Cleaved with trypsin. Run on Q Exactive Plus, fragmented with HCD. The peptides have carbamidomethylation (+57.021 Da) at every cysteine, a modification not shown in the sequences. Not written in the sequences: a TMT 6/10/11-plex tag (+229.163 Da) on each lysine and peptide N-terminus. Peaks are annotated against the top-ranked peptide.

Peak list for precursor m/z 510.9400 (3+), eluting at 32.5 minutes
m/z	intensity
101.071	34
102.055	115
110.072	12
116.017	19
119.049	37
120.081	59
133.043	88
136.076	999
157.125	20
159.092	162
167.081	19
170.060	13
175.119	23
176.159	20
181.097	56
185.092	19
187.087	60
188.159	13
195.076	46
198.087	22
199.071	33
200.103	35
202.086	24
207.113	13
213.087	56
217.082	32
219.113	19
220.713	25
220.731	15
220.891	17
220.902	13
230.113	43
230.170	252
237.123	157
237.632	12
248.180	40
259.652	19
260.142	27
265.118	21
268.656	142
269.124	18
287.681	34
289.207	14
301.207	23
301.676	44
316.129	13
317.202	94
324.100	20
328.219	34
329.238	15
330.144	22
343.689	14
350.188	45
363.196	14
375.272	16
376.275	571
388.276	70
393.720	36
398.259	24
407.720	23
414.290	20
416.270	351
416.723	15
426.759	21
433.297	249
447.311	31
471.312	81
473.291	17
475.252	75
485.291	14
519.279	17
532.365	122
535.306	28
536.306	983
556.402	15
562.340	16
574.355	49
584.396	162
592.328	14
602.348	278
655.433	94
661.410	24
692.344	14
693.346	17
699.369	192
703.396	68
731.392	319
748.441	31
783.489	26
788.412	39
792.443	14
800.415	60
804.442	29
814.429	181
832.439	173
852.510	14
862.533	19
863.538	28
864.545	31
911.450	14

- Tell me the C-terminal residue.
  K = lysine.

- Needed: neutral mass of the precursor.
  From (m/z − 1.00728) × 3 we get 1529.798 Da.

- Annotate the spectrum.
  imm E 102.055
imm C(cam) 133.043
imm Y 136.076
imm W 159.092
cleaved tag 230.170
TY-CO internal 237.123
y2-NH3++ 260.142
TY internal 265.118
y2++ 268.656
a1 289.207
WE internal 316.129
b1 317.202
YC internal 324.100
y3++ 350.188
y1 376.275
a2 388.276
b2-H2O 398.259
b2 416.270
y2-NH3 519.279
y2 536.306
a3 574.355
b3 602.348
y3 699.369
a4 703.396
b4 731.392
y4 800.415
a5 804.442
b5-H2O 814.429
b5 832.439
y5-H2O 911.450

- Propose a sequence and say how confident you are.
  SVWETYCK
Match confidence: near certain
Not ruled out: nothing close
Probable co-eluting peptide: ALGIAQSEVGK [z=3] - b2 414.290, y2 433.297, b3 471.312, y3 532.365, b4 584.396, b5 655.433, y4 661.410, y5 748.441, b6 783.489